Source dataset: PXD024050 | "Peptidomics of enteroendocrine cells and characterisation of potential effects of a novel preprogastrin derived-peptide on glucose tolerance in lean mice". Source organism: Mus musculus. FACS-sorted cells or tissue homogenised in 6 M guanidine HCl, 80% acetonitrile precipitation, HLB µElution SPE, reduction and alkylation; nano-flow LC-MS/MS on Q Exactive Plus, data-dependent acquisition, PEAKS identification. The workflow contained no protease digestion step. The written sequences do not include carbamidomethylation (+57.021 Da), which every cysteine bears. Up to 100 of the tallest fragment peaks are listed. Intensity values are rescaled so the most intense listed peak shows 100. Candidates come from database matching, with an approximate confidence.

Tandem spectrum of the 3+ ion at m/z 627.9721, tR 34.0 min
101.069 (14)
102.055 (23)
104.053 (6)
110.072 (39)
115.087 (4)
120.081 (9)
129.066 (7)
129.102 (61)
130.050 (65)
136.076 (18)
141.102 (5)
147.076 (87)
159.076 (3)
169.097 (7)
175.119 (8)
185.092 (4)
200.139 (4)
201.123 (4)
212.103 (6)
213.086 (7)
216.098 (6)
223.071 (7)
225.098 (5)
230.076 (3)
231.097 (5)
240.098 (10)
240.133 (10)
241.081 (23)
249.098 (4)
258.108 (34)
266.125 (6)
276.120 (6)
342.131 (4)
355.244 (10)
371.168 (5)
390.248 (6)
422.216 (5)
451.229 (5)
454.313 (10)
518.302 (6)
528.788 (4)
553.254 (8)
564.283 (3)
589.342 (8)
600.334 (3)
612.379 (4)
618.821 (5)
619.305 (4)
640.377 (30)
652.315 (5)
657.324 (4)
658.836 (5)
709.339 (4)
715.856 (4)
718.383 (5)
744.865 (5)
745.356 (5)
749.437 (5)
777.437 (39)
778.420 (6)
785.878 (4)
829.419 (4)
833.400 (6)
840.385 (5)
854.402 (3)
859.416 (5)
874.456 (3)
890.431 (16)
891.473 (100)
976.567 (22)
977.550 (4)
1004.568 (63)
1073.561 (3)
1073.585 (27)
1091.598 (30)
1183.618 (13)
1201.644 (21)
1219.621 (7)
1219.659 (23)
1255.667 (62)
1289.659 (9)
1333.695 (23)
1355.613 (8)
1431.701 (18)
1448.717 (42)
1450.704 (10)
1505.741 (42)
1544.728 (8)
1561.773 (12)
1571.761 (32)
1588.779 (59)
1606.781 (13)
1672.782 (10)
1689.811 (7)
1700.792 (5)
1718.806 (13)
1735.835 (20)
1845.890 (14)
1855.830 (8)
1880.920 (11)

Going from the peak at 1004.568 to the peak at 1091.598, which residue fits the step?
The gap comes to 87.030. The residue that fits is serine (S), residue mass 87.032.

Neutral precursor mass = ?
The m/z less the proton mass (1.00728), all multiplied by 3, is 1880.894 Da.

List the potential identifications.
RVVVGEHNLSQNDGTEQ
Match confidence: 99%

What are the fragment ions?
Imm-E 102.055, Imm-H 110.072, b2-NH3(2+) 120.081, y1-H2O 129.066, y1-NH3 130.050, y1 147.076, int. GT 159.076, int. LS 201.123, int. TE-H2O 213.086, int. SQ 216.098, int. ND 230.076, int. TE 231.097, y2-H2O 258.108, y2 276.120, b3 355.244, b4 454.313, a6 612.379, b6 640.377, b12-NH3(2+) 658.836, b13-H2O(2+) 715.856, b14-NH3(2+) 744.865, a7 749.437, b7 777.437, y16-H2O(2+) 854.402, b16-H2O(2+) 859.416, b8-NH3 874.456, b8 891.473, a9 976.567, b9 1004.568, b10-H2O 1073.585, b10 1091.598, b11-H2O 1201.644, b11 1219.659, b12 1333.695, b13-NH3 1431.701, b13 1448.717, b14 1505.741, b15-H2O 1588.779, b15 1606.781, b16-NH3 1718.806, b16 1735.835

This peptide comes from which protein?
Chymotrypsin-like elastase family member 1 (Cela1, Q91X79), residues 80 to 96.

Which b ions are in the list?
b3, b4, b6, b7, b8, b9, b10, b11, b12, b13, b14, b15 and b16.

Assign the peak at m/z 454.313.
Assignment for m/z 454.313: b4, i.e. the first 4 residues (RVVV), charge 1+.